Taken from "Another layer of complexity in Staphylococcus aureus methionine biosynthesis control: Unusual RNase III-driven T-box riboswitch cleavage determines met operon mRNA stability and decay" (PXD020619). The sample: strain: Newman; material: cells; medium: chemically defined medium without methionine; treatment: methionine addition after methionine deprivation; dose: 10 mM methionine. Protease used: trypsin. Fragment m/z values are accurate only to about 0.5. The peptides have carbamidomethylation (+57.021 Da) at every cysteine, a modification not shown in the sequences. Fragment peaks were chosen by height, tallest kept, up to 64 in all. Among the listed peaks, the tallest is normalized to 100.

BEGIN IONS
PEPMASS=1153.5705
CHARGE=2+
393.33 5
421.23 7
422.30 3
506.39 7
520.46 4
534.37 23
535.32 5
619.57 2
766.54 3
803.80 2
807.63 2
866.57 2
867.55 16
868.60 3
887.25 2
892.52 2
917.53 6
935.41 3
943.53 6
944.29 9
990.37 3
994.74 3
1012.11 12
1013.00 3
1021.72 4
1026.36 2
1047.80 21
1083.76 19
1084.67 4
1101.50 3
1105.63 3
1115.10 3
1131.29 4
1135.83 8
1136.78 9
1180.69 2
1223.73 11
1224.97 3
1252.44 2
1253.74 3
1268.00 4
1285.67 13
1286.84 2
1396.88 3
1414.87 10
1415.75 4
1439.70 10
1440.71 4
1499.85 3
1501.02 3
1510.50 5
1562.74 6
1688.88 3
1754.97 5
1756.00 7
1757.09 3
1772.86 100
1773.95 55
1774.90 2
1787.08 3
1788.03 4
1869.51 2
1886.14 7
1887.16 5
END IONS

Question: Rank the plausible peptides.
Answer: {"VIAHLPNFESDTDTFVATYR[+10.0083]": "99%"}

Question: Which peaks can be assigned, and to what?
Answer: y4+ (520.46); y5+ +V (619.57); y6+ +F (766.54); y7+ +T (867.55); y9+ +TD (1083.76); y11+ +SD (1285.67); y12+ +E (1414.87); y15+ +PNF (1772.86); y16+ +L (1886.14); y16++ (943.53); y17++ +H (1012.11); y18++ +A (1047.80); b4+ (421.23); b5+ +L (534.37); b8+ +PNF (892.52); b9+ +E (1021.72); b11+ +SD (1223.73); b13+ +TD (1439.70); b16+ +TFV (1787.08); y10-H2O+ (1180.69); y15-H2O+ (1754.97); y15-NH3+ (1756.00); a4+ (393.33); a5+ (506.39); b5+ 13C (535.32); y7+ 13C (868.60); y9+ 13C (1084.67); y11+ 13C (1286.84); y12+ 13C (1415.75); b13+ 13C (1440.71); y15-NH3+ 13C (1757.09); y15+ 13C (1773.95); y16+ 13C (1887.16)

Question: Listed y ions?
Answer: y4, y5, y6, y7, y9, y11, y12, y15, y16, y17 and y18.

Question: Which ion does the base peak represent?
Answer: m/z 1772.86 is due to y15+, that is, the last 15 residues (PNFESDTDTFVATYR), charge 1+.

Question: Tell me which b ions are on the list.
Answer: b4, b5, b8, b9, b11, b13 and b16.

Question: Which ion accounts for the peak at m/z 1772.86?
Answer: m/z 1772.86 is labelled y15+, which refers to the last 15 residues (PNFESDTDTFVATYR), charge 1+.